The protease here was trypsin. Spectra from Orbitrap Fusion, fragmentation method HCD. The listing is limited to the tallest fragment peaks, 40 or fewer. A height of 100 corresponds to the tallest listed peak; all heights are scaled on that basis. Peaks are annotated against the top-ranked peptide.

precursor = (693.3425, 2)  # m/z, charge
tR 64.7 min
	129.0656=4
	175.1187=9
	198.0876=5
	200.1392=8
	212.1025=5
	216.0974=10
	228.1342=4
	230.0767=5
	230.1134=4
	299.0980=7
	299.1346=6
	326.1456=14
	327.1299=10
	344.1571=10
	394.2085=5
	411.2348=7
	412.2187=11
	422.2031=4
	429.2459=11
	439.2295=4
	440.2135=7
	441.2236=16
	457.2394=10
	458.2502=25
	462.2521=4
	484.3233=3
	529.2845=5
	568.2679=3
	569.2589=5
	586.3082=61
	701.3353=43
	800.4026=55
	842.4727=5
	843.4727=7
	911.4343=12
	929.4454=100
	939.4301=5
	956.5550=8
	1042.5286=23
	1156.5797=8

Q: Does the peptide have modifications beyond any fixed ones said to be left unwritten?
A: The answer is no.

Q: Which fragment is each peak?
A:
- 175.1187: y1
- 458.2502: y3
- 529.2845: y4
- 586.3082: y5
- 701.3353: y6
- 800.4026: y7
- 929.4454: y8
- 1042.5286: y9
- 1156.5797: y10
- 129.0656: b2
- 230.1134: b3
- 344.1571: b4
- 457.2394: b5
- 441.2236: y3-NH3
- 911.4343: y8-H2O
- 212.1025: b3-H2O
- 326.1456: b4-H2O
- 327.1299: b4-NH3
- 439.2295: b5-H2O
- 440.2135: b5-NH3
- 568.2679: b6-H2O
- 569.2589: b6-NH3
- 429.2459: a5
- 198.0876: int(TN-H2O)
- 200.1392: int(NI-CO)
- 216.0974: int(TN)
- 228.1342: int(NI)

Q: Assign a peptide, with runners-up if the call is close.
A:
#1 AGTNIEVDGAPWR 0.99